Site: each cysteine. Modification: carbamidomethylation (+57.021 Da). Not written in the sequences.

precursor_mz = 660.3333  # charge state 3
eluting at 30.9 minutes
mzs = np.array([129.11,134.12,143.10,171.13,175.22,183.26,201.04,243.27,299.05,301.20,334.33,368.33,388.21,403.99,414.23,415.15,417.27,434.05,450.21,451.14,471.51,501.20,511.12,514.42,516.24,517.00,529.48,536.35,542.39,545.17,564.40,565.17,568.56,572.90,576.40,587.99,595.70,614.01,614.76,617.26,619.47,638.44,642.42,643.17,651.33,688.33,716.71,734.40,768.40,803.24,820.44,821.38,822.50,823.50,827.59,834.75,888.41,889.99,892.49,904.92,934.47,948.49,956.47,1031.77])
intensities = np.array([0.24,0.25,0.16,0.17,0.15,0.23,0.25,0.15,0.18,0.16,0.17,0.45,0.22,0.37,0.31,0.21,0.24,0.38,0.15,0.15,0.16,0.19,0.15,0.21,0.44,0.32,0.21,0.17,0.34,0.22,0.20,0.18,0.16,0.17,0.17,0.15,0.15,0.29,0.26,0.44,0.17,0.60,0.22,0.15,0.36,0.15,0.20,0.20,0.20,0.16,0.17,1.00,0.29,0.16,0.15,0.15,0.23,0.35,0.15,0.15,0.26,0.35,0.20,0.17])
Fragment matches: 134.12 y1 | 734.40 y6 | 821.38 y7 | 934.47 y8 | 516.24 y9++ | 904.92 y18++ | 171.13 b2 | 638.44 b7 | 948.49 b11 | 514.42 b12-H2O++ | 143.10 a2 | 368.33 b8++ or a4 | 564.40 b6-NH3 or y11-H2O++ | 822.50 y7 M+1
ID: VAKPQGGPVGGPISDREEAD - 99%
Elemental formula: C83H135N25O31
Theoretical neutral mass: 1977.9756 Da
Mass error: +1.3 ppm
Cleavages seen: 7 of 19
Observed mass: 1977.978 Da
Peptide ends: one end was not made by the enzyme
Residues whose order the peaks leave open: V1-A2, K3-G7, P8-G11, D15-A19

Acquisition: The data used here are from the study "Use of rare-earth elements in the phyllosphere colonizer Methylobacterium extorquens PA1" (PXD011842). This one is from Methylorubrum extorquens PA1. Sample details: strain: PA1; material: bacterial cells. Protein digestion was performed with trypsin. For these measurements the instrument was Orbitrap Fusion and fragmentation was done by HCD. Fragment masses are of low resolution, good to about 0.5 m/z.